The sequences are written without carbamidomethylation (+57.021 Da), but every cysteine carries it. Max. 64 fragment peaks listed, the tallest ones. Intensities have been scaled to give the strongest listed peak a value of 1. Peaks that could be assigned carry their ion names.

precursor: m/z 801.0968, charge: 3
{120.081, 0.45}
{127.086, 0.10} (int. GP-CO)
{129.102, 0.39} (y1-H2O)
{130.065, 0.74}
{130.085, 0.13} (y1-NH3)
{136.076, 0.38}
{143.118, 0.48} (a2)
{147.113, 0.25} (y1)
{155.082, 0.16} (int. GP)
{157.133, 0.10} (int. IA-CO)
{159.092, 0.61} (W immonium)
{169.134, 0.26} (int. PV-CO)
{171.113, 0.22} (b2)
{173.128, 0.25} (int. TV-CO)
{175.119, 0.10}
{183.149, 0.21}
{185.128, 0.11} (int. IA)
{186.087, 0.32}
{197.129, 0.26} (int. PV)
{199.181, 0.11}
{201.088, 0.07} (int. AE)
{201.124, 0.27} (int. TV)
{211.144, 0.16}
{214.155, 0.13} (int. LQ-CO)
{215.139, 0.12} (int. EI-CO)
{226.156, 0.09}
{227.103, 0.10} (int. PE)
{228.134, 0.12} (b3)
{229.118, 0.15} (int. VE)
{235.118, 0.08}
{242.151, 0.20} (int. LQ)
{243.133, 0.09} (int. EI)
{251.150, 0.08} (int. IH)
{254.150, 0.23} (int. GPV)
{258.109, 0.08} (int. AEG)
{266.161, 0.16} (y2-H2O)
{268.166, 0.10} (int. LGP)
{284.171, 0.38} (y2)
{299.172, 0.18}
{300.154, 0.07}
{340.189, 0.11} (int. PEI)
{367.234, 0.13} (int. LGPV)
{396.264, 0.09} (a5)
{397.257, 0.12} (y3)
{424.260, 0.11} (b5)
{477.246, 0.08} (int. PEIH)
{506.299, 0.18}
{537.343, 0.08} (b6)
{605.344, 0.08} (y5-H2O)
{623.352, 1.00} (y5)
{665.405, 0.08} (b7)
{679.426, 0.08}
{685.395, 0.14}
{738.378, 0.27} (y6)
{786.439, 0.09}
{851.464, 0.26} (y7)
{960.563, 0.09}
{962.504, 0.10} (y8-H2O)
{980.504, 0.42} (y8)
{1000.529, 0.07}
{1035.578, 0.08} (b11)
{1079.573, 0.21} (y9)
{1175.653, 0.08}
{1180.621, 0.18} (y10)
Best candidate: GLGPVLQIAEGWTVEIDPEIHK
Confidence: 99%
Error: -0.1 ppm | Cleavages seen: 15 of 21 | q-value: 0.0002 | Neutral mass: 2400.269 Da | Stretches of unproven order: G1-L2, P4-V5, I8-G11, P18-E19

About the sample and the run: The protease here was trypsin. Measured on Q Exactive HF (HCD).